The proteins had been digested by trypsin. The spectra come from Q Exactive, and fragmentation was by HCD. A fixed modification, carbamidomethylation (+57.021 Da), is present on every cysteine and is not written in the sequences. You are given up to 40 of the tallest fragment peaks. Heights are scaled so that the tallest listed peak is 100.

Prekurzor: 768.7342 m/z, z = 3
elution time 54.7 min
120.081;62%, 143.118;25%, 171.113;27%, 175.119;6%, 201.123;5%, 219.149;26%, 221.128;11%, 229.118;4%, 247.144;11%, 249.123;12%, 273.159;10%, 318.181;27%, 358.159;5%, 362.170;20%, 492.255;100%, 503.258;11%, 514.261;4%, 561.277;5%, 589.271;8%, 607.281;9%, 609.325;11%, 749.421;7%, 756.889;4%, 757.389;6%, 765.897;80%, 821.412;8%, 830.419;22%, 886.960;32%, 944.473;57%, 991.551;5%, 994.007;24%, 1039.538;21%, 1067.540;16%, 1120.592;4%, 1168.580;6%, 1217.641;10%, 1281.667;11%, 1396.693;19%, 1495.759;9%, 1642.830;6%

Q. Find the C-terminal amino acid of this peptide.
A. R, that is, arginine.

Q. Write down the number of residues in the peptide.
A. A total of 20 residues.

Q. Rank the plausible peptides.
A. AVFVDLEPTVIDEIRN(deam)GPYR
Confidence: 98%

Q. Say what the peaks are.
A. y4 = 492.255, y13++ = 765.897, immonium F = 120.081, y16++ = 944.473, y15++ = 886.960, b3 = 318.181, b2 = 171.113, VF-CO internal = 219.149, a2 = 143.118, y17++ = 994.007, y14++ = 830.419, FVD internal = 362.170, y18++ = 1067.540, b12-H2O = 1281.667, VF internal = 247.144, y8++ = 503.258, y5 = 607.281, y14-H2O++ = 821.412, y1 = 175.119, y13-NH3++ = 757.389, TV internal = 201.123, DLE internal = 358.159, y13-H2O++ = 756.889, DL internal = 229.118, b5-H2O = 514.261

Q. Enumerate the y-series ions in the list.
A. y1, y4, y5, y8, y13, y14, y15, y16, y17 and y18.

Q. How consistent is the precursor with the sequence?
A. By calculation the m/z is 768.7339, which means an error of +0.4 ppm.

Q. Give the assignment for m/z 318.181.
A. Ion: b3. m/z: 318.181. Corresponds to the first 3 residues (AVF), charge 1+.

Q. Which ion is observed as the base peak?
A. At m/z 492.255: y4, corresponding to the last 4 residues (GPYR), charge 1+.